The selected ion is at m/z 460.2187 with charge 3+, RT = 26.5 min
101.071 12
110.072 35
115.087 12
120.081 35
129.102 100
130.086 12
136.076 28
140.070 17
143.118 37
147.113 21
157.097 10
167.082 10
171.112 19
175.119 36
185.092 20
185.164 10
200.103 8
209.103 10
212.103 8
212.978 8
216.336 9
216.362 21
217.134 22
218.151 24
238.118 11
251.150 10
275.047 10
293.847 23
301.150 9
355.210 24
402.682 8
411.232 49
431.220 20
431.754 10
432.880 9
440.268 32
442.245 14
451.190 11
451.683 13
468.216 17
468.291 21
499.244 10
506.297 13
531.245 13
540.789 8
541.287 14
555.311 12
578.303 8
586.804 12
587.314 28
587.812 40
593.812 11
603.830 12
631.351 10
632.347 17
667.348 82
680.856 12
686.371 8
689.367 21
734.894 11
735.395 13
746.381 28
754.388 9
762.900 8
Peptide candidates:
* QTAQGM(ox)DYLHAK (0.99)
Chemical formula: C58H91N17O20S
Precursor error: -0.3 ppm
Bond coverage: 7 of 11
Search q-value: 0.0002
Precursor neutral mass: 1377.634 Da
Stretches of unproven order: Q1-A3, Q4-M6
Assigned peaks:
129.102  y1-18
110.072  H immonium
136.076  Y immonium
746.381  y6
218.151  y2
355.210  y3
147.113  y1
468.291  y4
468.216  b5-18
531.245  y9-17^2+
101.071  a1
130.086  y1-17
631.351  y5
301.150  b3
212.103  b2-18

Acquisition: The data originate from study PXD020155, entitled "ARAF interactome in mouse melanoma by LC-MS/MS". Derived from Mus musculus. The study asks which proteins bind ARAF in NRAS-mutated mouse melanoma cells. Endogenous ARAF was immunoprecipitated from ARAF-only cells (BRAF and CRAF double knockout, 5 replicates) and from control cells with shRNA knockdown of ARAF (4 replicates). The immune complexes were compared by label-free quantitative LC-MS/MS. Conditions of this sample: strain: NRAS-mutated mouse melanoma cells; material: cultured melanoma cells; medium: HAM F-12 with 10% fetal bovine serum; extract: anti-ARAF immunoprecipitation, on-bead tryptic digest. Digested with trypsin. Fragmentation by HCD; spectra measured on Q Exactive HF-X.